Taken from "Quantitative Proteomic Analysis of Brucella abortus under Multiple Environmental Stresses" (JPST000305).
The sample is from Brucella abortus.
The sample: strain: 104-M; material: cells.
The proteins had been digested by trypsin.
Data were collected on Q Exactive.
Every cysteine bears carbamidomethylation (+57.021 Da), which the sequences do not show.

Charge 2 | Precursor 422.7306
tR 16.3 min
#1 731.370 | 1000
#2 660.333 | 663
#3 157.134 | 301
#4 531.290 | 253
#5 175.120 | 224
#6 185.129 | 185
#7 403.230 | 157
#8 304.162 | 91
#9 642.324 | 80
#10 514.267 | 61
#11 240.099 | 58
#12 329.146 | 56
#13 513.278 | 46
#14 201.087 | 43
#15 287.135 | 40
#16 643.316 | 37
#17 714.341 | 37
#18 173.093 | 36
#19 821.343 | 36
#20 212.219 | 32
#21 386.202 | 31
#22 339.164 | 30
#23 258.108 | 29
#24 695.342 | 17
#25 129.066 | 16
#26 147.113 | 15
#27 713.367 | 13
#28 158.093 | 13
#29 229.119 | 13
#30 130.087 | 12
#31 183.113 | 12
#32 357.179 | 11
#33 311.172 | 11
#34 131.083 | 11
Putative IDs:
1. IAEQVER - 0.99
Molecular formula: C35H61N11O13
Monoisotopic mass: 843.4450 Da
Intensity explained: 95%
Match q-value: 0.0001
Source protein: Pyruvate kinase (pyk, Q57BD3)
Protein's organism: Brucella abortus
Neutral mass: 843.447 Da
Peak assignments: y6 (731.37), y5 (660.33), a2 (157.13), y4 (531.29), y1 (175.12), b2 (185.13), y3 (403.23), y2 (304.16), y5-H2O (642.32), y4-NH3 (514.27), internal EQ-H2O (240.10), internal AEQ (329.15), y4-H2O (513.28), internal AE (201.09), y2-NH3 (287.14), y6-NH3 (714.34), internal AE-CO (173.09), y3-NH3 (386.20), internal EQV-H2O (339.16), internal EQ (258.11), y6-H2O (713.37), y1-NH3 (158.09), internal VE (229.12), internal EQV (357.18)